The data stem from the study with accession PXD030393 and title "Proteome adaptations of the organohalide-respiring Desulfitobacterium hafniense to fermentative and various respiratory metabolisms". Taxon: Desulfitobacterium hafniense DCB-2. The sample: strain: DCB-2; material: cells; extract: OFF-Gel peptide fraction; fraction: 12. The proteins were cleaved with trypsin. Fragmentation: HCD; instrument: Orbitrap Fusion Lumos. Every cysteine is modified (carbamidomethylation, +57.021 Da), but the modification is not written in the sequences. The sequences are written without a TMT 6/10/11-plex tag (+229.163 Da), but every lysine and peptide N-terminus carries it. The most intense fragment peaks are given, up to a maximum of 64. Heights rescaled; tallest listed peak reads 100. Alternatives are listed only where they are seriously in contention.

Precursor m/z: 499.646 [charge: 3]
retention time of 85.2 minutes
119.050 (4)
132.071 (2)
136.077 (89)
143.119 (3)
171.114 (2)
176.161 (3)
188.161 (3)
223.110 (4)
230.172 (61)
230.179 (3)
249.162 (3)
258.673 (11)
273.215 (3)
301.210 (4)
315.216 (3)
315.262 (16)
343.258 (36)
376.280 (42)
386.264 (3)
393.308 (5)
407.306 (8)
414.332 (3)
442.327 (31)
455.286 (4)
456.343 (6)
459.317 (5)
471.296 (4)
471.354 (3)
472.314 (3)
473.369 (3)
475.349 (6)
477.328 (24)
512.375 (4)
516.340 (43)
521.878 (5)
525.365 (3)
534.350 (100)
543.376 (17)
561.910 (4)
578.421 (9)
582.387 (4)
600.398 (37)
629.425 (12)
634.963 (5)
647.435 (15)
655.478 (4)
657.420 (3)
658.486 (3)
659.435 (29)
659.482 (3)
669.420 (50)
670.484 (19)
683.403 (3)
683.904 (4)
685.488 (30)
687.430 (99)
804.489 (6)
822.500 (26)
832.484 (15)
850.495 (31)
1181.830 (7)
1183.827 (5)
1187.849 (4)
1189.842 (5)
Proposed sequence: IVTGSYLGTK (99%)
Elemental formula: C63[13C]8H119N13[15N]2O19
Monoisotopic mass: 1495.9016 Da
Share of listed intensity explained: 80%
Bond coverage: 9 of 9
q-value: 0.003
Protein: Band 7 protein (Dhaf_3314, B8G2I2)
Location: 36-45
Species: Desulfitobacterium hafniense
Cleavage: one end was not made by the enzyme
Residues whose order the peaks leave open: none
Annotated peaks:
136.08  Imm-Y
143.12  internal LG-CO
171.11  internal LG
230.17  cleaved tag
258.67  y3-H2O++
315.22  y4-H2O++
315.26  a1
343.26  b1
376.28  y1
414.33  a2
442.33  b2
459.32  y2-H2O
477.33  y2
516.34  y3-H2O
525.37  b3-H2O
534.35  y3
543.38  b3
582.39  b4-H2O
600.40  b4
629.43  y4-H2O
647.44  y4
659.44  a5
669.42  b5-H2O
687.43  b5
822.50  a6
832.48  b6-H2O
850.50  b6